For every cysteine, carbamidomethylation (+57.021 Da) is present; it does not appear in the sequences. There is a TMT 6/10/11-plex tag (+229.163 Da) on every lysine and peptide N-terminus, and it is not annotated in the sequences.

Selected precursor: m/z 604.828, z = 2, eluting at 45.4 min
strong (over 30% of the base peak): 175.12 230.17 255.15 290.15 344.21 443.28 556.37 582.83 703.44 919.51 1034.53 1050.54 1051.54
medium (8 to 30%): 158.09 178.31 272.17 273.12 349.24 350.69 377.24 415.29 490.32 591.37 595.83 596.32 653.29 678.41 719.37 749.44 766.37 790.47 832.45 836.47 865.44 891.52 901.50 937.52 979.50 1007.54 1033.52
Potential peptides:
#1 NVIFSEDR [99%]
Molecular formula: C50[13C]4H86N13[15N]O17 | Theoretical neutral mass: 1207.6400 Da | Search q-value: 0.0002 | Neutral mass: 1207.641 Da | Order not shown by the fragments: none
Interpreted peaks: 158.09 y(1)-NH3; 175.12 y(1); 230.17 whole tag; 273.12 y(2)-NH3; 290.15 y(2); 344.21 b(1); 415.29 a(2); 443.28 b(2); 556.37 b(3); 596.32 p-NH3++; 653.29 y(5); 703.44 b(4); 766.37 y(6); 790.47 b(5); 865.44 y(7); 891.52 a(6); 901.50 b(6)-H2O; 919.51 b(6); 1034.53 b(7)

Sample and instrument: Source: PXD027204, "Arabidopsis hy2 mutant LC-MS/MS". Organism: Arabidopsis thaliana. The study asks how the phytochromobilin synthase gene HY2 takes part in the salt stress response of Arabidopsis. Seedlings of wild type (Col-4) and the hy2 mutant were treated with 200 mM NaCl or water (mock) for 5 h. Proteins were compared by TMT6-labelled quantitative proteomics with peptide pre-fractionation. The sample: strain: Col-4; material: seedlings; genotype: wild type; medium: half-strength Murashige and Skoog, 1% sucrose, agar; fraction: 5. Proteins were digested with trypsin. For these measurements the instrument was Orbitrap Fusion Lumos and fragmentation was done by HCD.